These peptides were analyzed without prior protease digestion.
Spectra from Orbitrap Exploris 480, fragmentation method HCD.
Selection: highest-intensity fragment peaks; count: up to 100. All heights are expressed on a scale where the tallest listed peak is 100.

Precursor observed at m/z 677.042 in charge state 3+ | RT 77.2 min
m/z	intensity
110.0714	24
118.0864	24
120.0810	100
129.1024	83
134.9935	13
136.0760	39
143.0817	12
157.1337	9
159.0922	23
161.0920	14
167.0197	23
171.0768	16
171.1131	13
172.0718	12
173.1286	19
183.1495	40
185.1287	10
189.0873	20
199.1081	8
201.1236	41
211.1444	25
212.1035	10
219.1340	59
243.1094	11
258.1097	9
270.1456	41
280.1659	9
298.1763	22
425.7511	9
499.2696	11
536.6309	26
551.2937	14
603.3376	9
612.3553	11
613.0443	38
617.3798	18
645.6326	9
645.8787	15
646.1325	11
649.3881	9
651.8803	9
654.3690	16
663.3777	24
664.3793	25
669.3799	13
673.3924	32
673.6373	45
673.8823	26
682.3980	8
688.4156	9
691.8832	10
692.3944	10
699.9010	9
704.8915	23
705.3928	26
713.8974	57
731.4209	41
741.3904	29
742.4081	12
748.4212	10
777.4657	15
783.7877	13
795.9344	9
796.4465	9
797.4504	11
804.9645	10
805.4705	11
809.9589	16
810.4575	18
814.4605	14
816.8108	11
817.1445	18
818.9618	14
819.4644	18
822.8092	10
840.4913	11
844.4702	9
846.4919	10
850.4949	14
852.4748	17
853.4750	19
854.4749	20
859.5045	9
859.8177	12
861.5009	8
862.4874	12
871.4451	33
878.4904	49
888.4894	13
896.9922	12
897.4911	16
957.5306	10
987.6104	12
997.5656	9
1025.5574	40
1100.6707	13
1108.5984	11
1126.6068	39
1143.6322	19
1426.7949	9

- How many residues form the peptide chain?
  Its length is 18 residues.

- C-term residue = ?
  The residue is valine (V).

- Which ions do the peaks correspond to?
  118.09 is y1 +V; 219.13 is y2 +T; 603.34 is y6; 185.13 is b2 +AL; 617.38 is b5 +RYL; 731.42 is b6 +N; 878.49 is b7 +F; 1025.56 is b8 +F; 1126.61 is b9 +T; 663.38 is b11++ +KA; 1426.79 is b12 +T; 713.90 is b12++; 818.96 is b14++ +PL; 862.49 is b15++ +S; 201.12 is y2-H2O; 1108.60 is b9-H2O; 654.37 is b11-H2O++; 704.89 is b12-H2O++; 809.96 is b14-H2O++; 810.46 is b14-NH3++; 853.48 is b15-H2O++; 896.99 is b16-H2O++; 897.49 is b16-NH3++; 157.13 is a2; 850.49 is a7; 997.57 is a8; 270.15 is internal ATP; 280.17 is internal PLS-H2O; 298.18 is internal PLS; 120.08 is imm(F); 136.08 is imm(Y); 705.39 is b12-H2O++ isotope; 819.46 is b14++ isotope

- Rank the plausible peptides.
  ALRYLNFFTKATPLSSTV [secure]

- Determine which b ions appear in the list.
  b2, b5, b6, b7, b8, b9, b11, b12, b14 and b15.

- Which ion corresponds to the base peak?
  Ion imm(F) is the peak at m/z 120.0810: the immonium ion of phenylalanine.